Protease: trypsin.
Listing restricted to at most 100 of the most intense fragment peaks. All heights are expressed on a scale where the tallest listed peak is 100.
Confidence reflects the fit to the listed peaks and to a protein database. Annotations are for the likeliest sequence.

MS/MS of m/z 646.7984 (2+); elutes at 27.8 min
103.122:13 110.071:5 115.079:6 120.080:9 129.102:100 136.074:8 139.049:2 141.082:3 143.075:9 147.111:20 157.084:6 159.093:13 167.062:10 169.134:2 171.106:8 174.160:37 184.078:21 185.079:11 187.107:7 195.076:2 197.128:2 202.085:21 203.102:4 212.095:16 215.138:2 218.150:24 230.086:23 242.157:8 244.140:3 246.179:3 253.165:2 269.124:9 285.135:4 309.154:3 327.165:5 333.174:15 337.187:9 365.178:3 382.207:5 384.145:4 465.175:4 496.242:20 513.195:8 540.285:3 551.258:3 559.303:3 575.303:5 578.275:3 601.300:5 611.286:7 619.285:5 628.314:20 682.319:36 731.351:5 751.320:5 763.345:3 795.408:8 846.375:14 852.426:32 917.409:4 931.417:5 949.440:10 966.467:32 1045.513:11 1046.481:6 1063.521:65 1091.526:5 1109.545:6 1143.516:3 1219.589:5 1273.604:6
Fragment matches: y1-H2O 129.102 | y9 1063.521 | y5 682.319 | y7 852.426 | y8 966.467 | y2 218.150 | a2 202.085 | y1 147.111 | y4 496.242 | y3 333.174 | immonium W 159.093 | y9-H2O 1045.513 | y8-NH3 949.440 | int PNG 269.124 | y6 795.408 | immonium Y 136.074 | b6 611.286 | y9-NH3 1046.481 | int PNGL 382.207 | int PNGLWY 731.351 | int WYD 465.175
Rank 1: NDPNGLWYDAK
Assignment confidence: 0.99
Alternative assignments: none close
Modified residues: none
Molecular formula: C58H81N15O19
Theoretical neutral mass: 1291.5833 Da
Share of listed intensity explained: 56%
Backbone bonds with an ion: 9 of 10
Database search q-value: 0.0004
Observed mass: 1291.582 Da
Peptide ends: one end was not made by the enzyme